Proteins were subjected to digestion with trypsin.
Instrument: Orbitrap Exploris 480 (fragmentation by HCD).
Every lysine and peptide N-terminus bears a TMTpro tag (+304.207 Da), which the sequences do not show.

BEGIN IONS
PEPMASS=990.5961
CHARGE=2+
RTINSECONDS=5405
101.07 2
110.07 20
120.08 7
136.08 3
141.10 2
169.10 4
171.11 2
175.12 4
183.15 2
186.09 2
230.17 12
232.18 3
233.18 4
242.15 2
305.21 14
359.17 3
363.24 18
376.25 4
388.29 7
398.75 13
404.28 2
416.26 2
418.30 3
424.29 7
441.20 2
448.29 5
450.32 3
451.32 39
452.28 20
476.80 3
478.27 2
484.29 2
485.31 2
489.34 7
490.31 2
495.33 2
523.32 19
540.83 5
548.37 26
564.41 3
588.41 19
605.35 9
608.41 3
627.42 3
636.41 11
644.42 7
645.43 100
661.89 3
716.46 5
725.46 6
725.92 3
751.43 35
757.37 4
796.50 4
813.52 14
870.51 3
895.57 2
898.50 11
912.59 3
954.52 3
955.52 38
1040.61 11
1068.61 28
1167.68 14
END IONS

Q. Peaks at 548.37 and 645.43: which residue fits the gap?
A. The match is proline (P): gap 97.06, residue mass 97.05.

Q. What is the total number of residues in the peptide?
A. Number of residues: 13.

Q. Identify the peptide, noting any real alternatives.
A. FALDFGLVPAPPK (0.99)

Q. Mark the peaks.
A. {"y3": 645.43, "y1": 451.32, "b6": 955.52, "b4": 751.43, "b7": 1068.61, "y2": 548.37, "b1": 452.28, "b2": 523.32, "y5": 813.52, "tag ion": 305.21, "b8": 1167.68, "a7": 1040.61, "b3": 636.41, "b5": 898.50, "imm F": 120.08, "a1": 424.29, "y4": 716.46, "PA internal": 169.10, "y3-H2O": 627.42, "a5": 870.51, "y6": 912.59, "a3": 608.41, "PA-CO internal": 141.10, "a2": 495.33, "GL internal": 171.11}

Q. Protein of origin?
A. Trans-L-3-hydroxyproline dehydratase (L3hypdh, Q9CXA2), residues 114 to 126.

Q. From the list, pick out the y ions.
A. y1, y2, y3, y4, y5 and y6.

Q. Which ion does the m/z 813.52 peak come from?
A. What appears at m/z 813.52 is y5, namely the last 5 residues (PAPPK), charge 1+.

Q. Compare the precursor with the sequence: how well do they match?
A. Theory gives m/z 990.5943; the error is then +1.8 ppm.